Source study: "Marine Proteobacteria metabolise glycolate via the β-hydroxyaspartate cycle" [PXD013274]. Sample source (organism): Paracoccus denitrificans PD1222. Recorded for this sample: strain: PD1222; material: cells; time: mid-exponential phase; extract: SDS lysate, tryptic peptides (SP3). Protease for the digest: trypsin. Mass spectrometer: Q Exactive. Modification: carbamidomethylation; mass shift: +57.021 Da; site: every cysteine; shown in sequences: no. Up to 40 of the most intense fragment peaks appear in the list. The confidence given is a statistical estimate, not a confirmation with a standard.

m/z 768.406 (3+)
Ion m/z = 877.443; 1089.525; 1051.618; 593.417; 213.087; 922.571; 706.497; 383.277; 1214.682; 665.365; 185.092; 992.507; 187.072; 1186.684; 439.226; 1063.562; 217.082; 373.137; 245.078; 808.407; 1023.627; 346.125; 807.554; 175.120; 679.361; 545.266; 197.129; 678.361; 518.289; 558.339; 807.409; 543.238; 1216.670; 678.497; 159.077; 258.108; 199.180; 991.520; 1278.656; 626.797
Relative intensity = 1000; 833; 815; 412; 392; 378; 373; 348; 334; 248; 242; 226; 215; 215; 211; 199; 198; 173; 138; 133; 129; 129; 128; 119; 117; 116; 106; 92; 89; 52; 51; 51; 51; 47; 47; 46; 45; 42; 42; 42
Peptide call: RLIPIITDEYPDPDFGSGAVK
Confidence: 99%
Modified residues: none | Molecular formula: C105H163N25O33 | Theoretical neutral mass: 2302.1845 Da | Share of listed intensity explained: 77% | Measured neutral mass: 2302.196 Da
Ions assigned:
| m/z | ion |
|---|---|
| 185.092 | internal PD-CO |
| 213.087 | internal PD |
| 217.082 | internal TD |
| 245.078 | internal DE |
| 346.125 | internal TDE |
| 383.277 | b3 |
| 439.226 | y9(2+) |
| 545.266 | y11(2+) |
| 593.417 | b5 |
| 626.797 | y12(2+) |
| 665.365 | y7 |
| 706.497 | b6 |
| 807.554 | b7 |
| 877.443 | y9 |
| 922.571 | b8 |
| 1023.627 | a9 |
| 1051.618 | b9 |
| 1089.525 | y11 |
| 1186.684 | a10 |
| 1214.682 | b10 |
Further peaks fit a co-eluting peptide: DAADVAIAEGFAVER, 2+, precursor 767.38. Ions: y1 175.120, b2 187.072, b3 258.108, b4 373.137, y6 678.361, y9 991.520